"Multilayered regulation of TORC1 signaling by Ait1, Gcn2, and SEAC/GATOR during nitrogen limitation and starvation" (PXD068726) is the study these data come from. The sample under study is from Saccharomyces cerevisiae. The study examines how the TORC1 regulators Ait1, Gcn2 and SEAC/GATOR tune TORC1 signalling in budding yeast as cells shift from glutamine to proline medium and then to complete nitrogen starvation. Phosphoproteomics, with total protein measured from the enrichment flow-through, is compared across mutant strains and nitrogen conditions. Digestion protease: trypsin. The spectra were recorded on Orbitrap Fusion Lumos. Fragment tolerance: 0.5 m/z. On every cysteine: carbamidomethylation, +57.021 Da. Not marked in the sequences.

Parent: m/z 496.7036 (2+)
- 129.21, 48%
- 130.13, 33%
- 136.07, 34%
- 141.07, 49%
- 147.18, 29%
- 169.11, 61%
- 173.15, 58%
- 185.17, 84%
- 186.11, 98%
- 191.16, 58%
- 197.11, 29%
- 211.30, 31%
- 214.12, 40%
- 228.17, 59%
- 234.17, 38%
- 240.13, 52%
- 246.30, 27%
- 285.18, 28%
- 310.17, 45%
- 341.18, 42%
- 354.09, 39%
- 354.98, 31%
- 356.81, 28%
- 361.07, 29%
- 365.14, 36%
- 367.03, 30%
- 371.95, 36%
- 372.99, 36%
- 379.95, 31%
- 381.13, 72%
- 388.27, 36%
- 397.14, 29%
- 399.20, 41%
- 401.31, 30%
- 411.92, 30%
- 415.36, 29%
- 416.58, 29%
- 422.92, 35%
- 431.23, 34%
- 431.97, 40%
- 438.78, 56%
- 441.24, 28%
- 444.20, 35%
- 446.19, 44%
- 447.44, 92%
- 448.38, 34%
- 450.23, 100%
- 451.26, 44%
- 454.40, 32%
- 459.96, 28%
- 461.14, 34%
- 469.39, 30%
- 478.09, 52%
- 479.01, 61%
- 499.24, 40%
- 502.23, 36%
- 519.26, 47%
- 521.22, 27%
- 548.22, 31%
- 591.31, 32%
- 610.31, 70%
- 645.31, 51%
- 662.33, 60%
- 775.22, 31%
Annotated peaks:
m/z 147.18: y1
m/z 234.17: y2
m/z 381.13: y3
m/z 548.22: y4
m/z 186.11: b2
m/z 285.18: b3
m/z 450.23: y4-98
m/z 610.31: y5-98
m/z 447.44: p-98^2
Peptide call: ANVCS(+79.97)FSK [95%]
Mods: phosphorylation on S5; Calculated monoisotopic mass: 991.3834 Da; Mass error: +9.3 ppm; From protein: Inheritance of peroxisomes protein 2 (INP2, Q03824); Organism: Saccharomyces cerevisiae; Order not fixed by the main ion series: A1-N2